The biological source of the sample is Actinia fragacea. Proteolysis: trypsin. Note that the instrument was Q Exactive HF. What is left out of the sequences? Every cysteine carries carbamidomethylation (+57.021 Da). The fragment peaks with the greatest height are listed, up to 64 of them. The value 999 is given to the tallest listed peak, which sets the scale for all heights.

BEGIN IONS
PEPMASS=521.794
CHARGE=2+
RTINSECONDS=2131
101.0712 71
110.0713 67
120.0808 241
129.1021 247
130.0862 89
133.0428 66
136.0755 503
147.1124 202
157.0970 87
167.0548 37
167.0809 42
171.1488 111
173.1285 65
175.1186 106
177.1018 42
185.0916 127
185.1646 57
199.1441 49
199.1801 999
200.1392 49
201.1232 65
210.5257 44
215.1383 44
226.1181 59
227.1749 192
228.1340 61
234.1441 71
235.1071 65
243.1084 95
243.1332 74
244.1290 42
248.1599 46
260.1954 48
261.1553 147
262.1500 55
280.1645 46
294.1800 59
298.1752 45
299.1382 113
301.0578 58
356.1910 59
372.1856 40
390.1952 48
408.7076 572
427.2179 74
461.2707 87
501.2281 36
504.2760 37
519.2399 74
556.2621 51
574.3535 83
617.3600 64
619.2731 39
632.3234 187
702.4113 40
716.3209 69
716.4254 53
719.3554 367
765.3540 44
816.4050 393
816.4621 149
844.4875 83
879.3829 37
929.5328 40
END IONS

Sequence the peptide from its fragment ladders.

A neutral mass of 1041.573 Da follows from the precursor at m/z 521.794 with charge 2+.

Reading from the C-terminal end, the y series starts at water plus a proton (19.018):
y1 147.1124: +128.0946 = K
y2 261.1553: +114.0429 = N
y3 390.1952: +129.0399 = E
y4 519.2399: +129.0447 = E
y5 632.3234: +113.0835 = L/I
y6 719.3554: +87.0320 = S
y7 816.4050: +97.0496 = P
End of the y ladder to MH+: 226.18 = possibly L/I + L/I

These steps get as far as (226.18 Da)PSLEENK, leaving the gaps open. L = Leu or Ile.

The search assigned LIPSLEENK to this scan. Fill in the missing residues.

226.18 = LI (calculated 226.168)
Its calculated mass is 1041.571 Da, and the precursor gives 1041.573.

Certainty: 99%
Identified fragments: 147.1124 (y1) | 261.1553 (y2) | 390.1952 (y3) | 519.2399 (y4) | 632.3234 (y5) | 719.3554 (y6) | 816.4050 (y7) | 408.7076 (y7++) | 227.1749 (b2) | 129.1021 (y1-H2O) | 130.0862 (y1-NH3) | 244.1290 (y2-NH3) | 372.1856 (y3-H2O) | 501.2281 (y4-H2O) | 199.1801 (a2) | 157.0970 (int(PS-CO)) | 167.0809 (int(PS-H2O)) | 173.1285 (int(SL-CO)) | 185.0916 (int(PS)) | 201.1232 (int(SL)) | 215.1383 (int(LE-CO)) | 243.1332 (int(LE)) | 280.1645 (int(IPS-H2O)) | 298.1752 (int(IPS)) | 427.2179 (int(PSLE)) | 556.2621 (int(PSLEE))